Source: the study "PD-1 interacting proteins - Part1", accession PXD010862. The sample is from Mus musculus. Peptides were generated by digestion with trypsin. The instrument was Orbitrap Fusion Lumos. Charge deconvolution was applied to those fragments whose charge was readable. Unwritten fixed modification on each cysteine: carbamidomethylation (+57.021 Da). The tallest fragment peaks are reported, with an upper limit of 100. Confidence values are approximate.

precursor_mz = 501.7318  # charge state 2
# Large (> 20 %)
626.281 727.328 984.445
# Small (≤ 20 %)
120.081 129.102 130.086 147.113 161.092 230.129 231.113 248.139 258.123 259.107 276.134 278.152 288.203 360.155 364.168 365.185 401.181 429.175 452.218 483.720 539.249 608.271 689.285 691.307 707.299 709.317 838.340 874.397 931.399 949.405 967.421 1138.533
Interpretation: QFTSSSSMK
Confidence in the match: near certain
Mods: none | Elemental formula: C41H67N11O16S | Monoisotopic mass: 1001.4488 Da | Precursor mass error: +0.3 ppm | Explained intensity: 47% | Backbone bonds with an ion: 8 of 8 | Precursor neutral mass: 1001.449 Da
Fragment matches:
  147.113 y1
  278.152 y2
  365.185 y3
  452.218 y4
  539.249 y5
  626.281 y6
  727.328 y7
  364.168 y7 2+
  874.397 y8
  276.134 b2
  129.102 y1-H2O
  130.086 y1-NH3
  608.271 y6-H2O
  709.317 y7-H2O
  258.123 b2-H2O
  259.107 b2-NH3
  360.155 b3-NH3
  707.299 b7-H2O
  838.340 b8-H2O
  248.139 a2
  120.081 imm. F